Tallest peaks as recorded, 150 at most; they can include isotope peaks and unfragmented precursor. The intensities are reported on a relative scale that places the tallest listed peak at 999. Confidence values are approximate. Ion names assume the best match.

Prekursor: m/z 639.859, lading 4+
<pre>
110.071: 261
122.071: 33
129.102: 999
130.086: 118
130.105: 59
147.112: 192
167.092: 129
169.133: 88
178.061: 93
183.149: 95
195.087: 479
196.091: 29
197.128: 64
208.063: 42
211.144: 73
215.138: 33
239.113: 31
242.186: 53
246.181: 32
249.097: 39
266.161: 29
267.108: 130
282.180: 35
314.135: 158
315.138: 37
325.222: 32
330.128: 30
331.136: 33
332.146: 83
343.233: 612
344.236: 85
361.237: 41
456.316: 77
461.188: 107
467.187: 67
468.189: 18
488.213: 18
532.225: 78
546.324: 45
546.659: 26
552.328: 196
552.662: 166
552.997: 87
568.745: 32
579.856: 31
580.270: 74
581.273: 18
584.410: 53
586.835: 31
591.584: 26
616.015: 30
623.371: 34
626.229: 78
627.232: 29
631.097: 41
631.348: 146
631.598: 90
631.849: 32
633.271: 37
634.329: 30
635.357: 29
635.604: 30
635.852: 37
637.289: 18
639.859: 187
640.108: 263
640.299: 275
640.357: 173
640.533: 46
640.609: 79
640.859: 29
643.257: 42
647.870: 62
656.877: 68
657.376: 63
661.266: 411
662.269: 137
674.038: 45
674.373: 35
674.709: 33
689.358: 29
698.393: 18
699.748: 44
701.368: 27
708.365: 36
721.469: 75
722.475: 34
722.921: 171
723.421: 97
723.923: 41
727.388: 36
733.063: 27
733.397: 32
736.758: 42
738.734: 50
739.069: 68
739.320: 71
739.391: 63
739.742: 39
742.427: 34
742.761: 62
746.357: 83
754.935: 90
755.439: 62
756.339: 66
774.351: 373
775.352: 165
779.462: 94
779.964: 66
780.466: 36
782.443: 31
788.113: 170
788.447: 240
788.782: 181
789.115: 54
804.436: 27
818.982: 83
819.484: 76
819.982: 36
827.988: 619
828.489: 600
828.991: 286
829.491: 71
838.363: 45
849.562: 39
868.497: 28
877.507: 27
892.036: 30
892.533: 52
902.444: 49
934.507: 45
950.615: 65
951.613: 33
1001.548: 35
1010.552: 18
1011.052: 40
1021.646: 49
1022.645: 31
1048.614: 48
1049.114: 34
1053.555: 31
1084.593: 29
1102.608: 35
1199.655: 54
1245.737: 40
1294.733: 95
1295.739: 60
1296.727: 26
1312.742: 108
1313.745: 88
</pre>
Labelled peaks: 129.10 -> y1-H2O+, 827.99 -> y15++, 343.23 -> y3+, 828.49 -> y15++ 13C, 195.09 -> b2+, 661.27 -> b6+, 774.35 -> b7+, 828.99 -> y15++ 13C2, 640.11 -> precursor++++ 13C, 110.07 -> imm H, 788.45 -> y21+++ 13C, 552.33 -> y15+++, 147.11 -> y1+, 639.86 -> precursor++++, 788.78 -> y21+++ 13C2, 640.36 -> precursor++++ 13C2, 722.92 -> y13++, 788.11 -> y21+++, 552.66 -> y15+++ 13C, 775.35 -> b7+ 13C, 314.14 -> b3-H2O+, 662.27 -> b6+ 13C, 267.11 -> int HE, 167.09 -> a2+, 130.09 -> y1-NH3+, 461.19 -> b4+, 723.42 -> y13++ 13C, 183.15 -> int PL-CO, 779.46 -> y14++, 169.13 -> int PV-CO, 553.00 -> y15+++ 13C2, 344.24 -> y3+ 13C, 746.36 -> a7+, 818.98 -> y15-H2O++, 332.15 -> b3+, 640.61 -> precursor++++ 13C3, 532.23 -> b5+, 456.32 -> y4+, 819.48 -> y15-H2O++ 13C, 721.47 -> y6+, 211.14 -> int PL, 829.49 -> y15++ 13C3, 739.07 -> b20+++ 13C, 467.19 -> int HEAE, 779.96 -> y14++ 13C, 756.34 -> b7-H2O+, 950.62 -> y8+, 197.13 -> int PV, 742.76 -> y20+++ 13C, 130.11 -> y1-H2O+ 13C, 789.12 -> y21+++ 13C3, 242.19 -> int IK, 584.41 -> y5+, 892.53 -> y16++ 13C, 738.73 -> b20+++, 1021.65 -> y9+, 902.44 -> b8+, 1048.61 -> y19++, 643.26 -> b6-H2O+, 361.24 -> y6++, 723.92 -> y13++ 13C2, 1245.74 -> y11+, 249.10 -> int HE-H2O, 849.56 -> y7+, 633.27 -> a6+, 635.85 -> precursor-NH3++++ 13C, 315.14 -> b3-H2O+ 13C, 780.47 -> y14++ 13C2, 819.98 -> y15-H2O++ 13C2, 282.18 -> int PLA, 722.48 -> y6+ 13C, 742.43 -> y20+++, 1049.11 -> y19++ 13C, 623.37 -> y11++, 331.14 -> b6++, 951.61 -> y8+ 13C, 325.22 -> y3-H2O+, 246.18 -> y2+, 239.11 -> int HE-CO, 1022.65 -> y9+ 13C, 579.86 -> y10++, 635.60 -> precursor-NH3++++, 634.33 -> int PLAQSH, 892.04 -> y16++, 330.13 -> int EAE, 196.09 -> b2+ 13C, 266.16 -> int KH, 635.36 -> precursor-H2O++++, 468.19 -> int HEAE 13C
Peptide candidates: {"GHHEAEIKPLAQSHATKHKIPVK": "99%"}
Chemical formula: C114H186N36O31; Calculated monoisotopic mass: 2555.4085 Da; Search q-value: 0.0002; Source protein: Myoglobin (MB, P02144); Residues: 81-103; Organism: Homo sapiens; Neutral mass: 2555.407 Da

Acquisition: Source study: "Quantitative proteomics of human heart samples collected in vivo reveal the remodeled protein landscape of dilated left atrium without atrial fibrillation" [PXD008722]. The analysed material came from Homo sapiens. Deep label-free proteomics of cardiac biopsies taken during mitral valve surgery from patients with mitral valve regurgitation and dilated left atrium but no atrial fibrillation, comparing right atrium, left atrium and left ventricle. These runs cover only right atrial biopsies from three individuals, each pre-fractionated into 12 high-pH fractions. Conditions of this sample: material: right atrium biopsy; clinical group: mitral valve regurgitation; fraction: 12. For digestion, trypsin was used. MS instrument: Q Exactive | fragmentation: HCD.